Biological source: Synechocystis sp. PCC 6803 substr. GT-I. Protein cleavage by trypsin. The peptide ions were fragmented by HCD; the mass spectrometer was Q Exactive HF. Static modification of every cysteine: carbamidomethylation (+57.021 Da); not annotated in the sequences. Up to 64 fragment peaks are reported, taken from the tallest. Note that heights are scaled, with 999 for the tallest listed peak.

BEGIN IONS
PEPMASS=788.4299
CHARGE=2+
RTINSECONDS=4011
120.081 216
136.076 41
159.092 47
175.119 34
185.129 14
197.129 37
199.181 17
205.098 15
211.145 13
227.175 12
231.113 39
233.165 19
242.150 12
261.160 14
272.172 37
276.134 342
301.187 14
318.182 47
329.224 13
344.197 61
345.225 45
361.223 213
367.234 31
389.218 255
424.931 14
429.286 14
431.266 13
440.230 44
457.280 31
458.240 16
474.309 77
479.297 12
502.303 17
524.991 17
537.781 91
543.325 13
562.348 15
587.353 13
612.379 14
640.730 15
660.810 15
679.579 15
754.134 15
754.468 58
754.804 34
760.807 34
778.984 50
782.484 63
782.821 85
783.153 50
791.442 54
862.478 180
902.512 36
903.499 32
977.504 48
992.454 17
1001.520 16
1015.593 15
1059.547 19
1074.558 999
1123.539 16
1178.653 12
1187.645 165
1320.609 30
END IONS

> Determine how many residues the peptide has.
Length: 15 residues.

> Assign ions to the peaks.
175.119 = y1 +R, 345.225 = y3 +GL, 587.353 = y5 +LE, 791.442 = y7 +GF, 862.478 = y8 +A, 977.504 = y9 +D, 1074.558 = y10 +P, 537.781 = y10++, 1187.645 = y11 +L, 276.134 = b3 +AGF, 389.218 = b4 +I, 502.303 = b5 +L, 361.223 = a4, 474.309 = a5, 199.181 = IL-CO internal, 205.098 = GF internal, 211.145 = LP internal, 227.175 = IL internal, 233.165 = FI-CO internal, 261.160 = FI internal, 318.182 = GFI internal, 431.266 = GFIL internal, 120.081 = Imm-F

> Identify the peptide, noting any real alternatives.
AGFILPDAGFLEGLR [0.99]

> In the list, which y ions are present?
y1, y3, y5, y7, y8, y9, y10 and y11.

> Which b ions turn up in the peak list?
b3, b4 and b5.

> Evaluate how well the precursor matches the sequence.
Since the calculated m/z is 788.4301, the error works out to -0.3 ppm.